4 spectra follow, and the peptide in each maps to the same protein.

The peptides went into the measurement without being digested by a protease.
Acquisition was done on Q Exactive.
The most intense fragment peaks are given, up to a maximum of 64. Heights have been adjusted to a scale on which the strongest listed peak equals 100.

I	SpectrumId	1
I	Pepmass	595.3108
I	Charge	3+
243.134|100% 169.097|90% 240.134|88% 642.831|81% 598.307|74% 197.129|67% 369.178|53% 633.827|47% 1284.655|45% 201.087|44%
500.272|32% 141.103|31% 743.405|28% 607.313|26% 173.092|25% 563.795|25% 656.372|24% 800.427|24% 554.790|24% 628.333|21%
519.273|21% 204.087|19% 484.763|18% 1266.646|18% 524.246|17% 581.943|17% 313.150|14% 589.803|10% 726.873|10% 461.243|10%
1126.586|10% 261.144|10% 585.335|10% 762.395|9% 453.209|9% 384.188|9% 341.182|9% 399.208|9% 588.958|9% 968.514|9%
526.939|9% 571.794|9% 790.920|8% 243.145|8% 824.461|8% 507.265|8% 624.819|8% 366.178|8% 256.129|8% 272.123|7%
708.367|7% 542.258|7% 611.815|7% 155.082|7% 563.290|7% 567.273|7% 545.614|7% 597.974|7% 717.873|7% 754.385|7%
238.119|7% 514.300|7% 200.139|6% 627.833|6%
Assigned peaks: 261.144 = y2 +EI, 500.272 = y5 +PAA, 200.139 = b2 +KA, 514.300 = b5 +DKA, 585.335 = b6 +A, 656.372 = b7 +A, 743.405 = b8 +S, 800.427 = b9 +G, 968.514 = b11 +PA, 484.763 = b11++, 1126.586 = b13 +SA, 563.795 = b13++, 607.313 = b14++ +S, 1284.655 = b15 +A, 642.831 = b15++, 726.873 = b17++ +PA, 762.395 = b18++ +A, 243.134 = y2-H2O, 519.273 = b12-H2O++, 554.790 = b13-H2O++, 598.307 = b14-H2O++, 1266.646 = b15-H2O, 633.827 = b15-H2O++, 717.873 = b17-H2O++, 141.103 = internal PA-CO, 155.082 = internal GP, 169.097 = internal PA, 173.092 = internal AE-CO, 201.087 = internal AE, 238.119 = internal PAS-H2O, 240.134 = internal APA, 256.129 = internal PAS, 272.123 = internal AAE, 313.150 = internal ASGP, 369.178 = internal PAAE
Sequence: KADKAAASGPASASAPAAEI (secure)

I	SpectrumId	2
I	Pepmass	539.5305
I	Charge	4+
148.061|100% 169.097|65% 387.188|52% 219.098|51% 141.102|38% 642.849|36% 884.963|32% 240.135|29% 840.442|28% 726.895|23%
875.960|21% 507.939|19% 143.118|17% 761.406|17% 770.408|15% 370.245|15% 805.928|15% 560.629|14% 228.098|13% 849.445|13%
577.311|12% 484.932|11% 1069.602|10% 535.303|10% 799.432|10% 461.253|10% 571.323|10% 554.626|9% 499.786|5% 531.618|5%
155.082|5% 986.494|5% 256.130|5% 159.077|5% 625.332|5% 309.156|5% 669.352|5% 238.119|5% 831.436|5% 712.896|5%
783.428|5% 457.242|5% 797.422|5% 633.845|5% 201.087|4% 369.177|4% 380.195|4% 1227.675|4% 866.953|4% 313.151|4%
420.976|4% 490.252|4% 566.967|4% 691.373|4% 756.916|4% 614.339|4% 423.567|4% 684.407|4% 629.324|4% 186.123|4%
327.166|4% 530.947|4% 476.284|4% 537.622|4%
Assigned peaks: 148.061 = y1 +E, 219.098 = y2 +A, 387.188 = y4 +PA, 370.245 = b4, 684.407 = b7 +DKA, 799.432 = b8 +D, 499.786 = b10++ +KA, 1069.602 = b11 +A, 535.303 = b11++, 1227.675 = b13 +AS, 614.339 = b13++, 642.849 = b14++ +G, 691.373 = b15++ +P, 461.253 = b15+++, 726.895 = b16++ +A, 484.932 = b16+++, 770.408 = b17++ +S, 805.928 = b18++ +A, 537.622 = b18+++, 849.445 = b19++ +S, 884.963 = b20++ +A, 201.087 = y2-H2O, 369.177 = y4-H2O, 141.102 = b3-H2O++, 633.845 = b14-H2O++, 761.406 = b17-H2O++, 797.422 = b18-NH3++, 840.442 = b19-H2O++, 875.960 = b20-H2O++, 143.118 = a2, 155.082 = internal GP, 159.077 = internal AS, 169.097 = internal PA, 238.119 = internal PAS-H2O, 240.135 = internal APA, 256.130 = internal PAS, 313.151 = internal ASGP, 327.166 = internal PASA
Sequence: GIKADKADKAAASGPASASAPAAE (secure)

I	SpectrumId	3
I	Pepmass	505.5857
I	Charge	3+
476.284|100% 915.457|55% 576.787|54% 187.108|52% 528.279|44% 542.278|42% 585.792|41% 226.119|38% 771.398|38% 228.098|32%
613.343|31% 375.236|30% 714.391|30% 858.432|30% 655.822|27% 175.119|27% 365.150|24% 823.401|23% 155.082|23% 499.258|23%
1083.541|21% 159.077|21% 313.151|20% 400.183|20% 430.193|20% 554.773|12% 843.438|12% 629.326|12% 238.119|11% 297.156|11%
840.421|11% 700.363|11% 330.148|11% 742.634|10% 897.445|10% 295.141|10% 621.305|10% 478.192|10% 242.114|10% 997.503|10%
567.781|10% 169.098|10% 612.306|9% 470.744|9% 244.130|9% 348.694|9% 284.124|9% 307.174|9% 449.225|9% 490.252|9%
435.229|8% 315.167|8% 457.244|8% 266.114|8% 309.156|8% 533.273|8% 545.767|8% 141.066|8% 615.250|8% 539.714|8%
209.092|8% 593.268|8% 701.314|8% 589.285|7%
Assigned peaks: 187.108 = y2 +AP, 244.130 = b2 +DK, 315.167 = b3 +A, 430.193 = b4 +D, 629.326 = b6 +KA, 700.363 = b7 +A, 771.398 = b8 +A, 858.432 = b9 +S, 915.457 = b10 +G, 1083.541 = b12 +PA, 542.278 = b12++, 585.792 = b13++ +S, 621.305 = b14++ +A, 169.098 = y2-H2O, 226.119 = b2-H2O, 297.156 = b3-H2O, 612.306 = b6-NH3, 840.421 = b9-H2O, 897.445 = b10-H2O, 449.225 = b10-H2O++, 533.273 = b12-H2O++, 576.787 = b13-H2O++, 655.822 = b15-H2O++, 141.066 = internal AS-H2O, 155.082 = internal GP, 159.077 = internal AS, 242.114 = internal SGP, 313.151 = internal ASGP
Sequence: DKADKAAASGPASASAP (secure)

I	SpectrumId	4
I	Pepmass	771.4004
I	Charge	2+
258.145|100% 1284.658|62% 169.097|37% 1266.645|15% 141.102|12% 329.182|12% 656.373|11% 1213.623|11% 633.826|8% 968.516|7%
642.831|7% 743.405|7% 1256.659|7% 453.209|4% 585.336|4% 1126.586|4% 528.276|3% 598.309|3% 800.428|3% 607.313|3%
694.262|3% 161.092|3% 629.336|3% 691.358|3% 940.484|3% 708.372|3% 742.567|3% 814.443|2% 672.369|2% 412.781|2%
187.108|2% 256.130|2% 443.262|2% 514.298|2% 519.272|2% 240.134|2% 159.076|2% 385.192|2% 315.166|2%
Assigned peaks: 161.092 = y2 +AA, 258.145 = y3 +P, 329.182 = y4 +A, 315.166 = b3 +KAD, 443.262 = b4 +K, 514.298 = b5 +A, 585.336 = b6 +A, 656.373 = b7 +A, 743.405 = b8 +S, 800.428 = b9 +G, 968.516 = b11 +PA, 528.276 = b12++ +S, 1126.586 = b13 +A, 1213.623 = b14 +S, 607.313 = b14++, 1284.658 = b15 +A, 642.831 = b15++, 691.358 = b16++ +P, 240.134 = y3-H2O, 519.272 = b12-H2O++, 598.309 = b14-H2O++, 1266.645 = b15-H2O, 633.826 = b15-H2O++, 1256.659 = a15, 141.102 = internal PA-CO, 159.076 = internal AS, 169.097 = internal PA, 256.130 = internal PAS
Sequence: KADKAAASGPASASAPAA (secure)

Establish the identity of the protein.
Integral membrane protein 2C (Itm2c, Q91VK4, Mus musculus).

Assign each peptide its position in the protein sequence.
GIKADKADKAAASGPASASAPAAE (12-35), DKADKAAASGPASASAP (16-32), KADKAAASGPASASAPAA (17-34), KADKAAASGPASASAPAAEI (17-36).

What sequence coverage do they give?
Sequence coverage: 25/269 residues, 9%.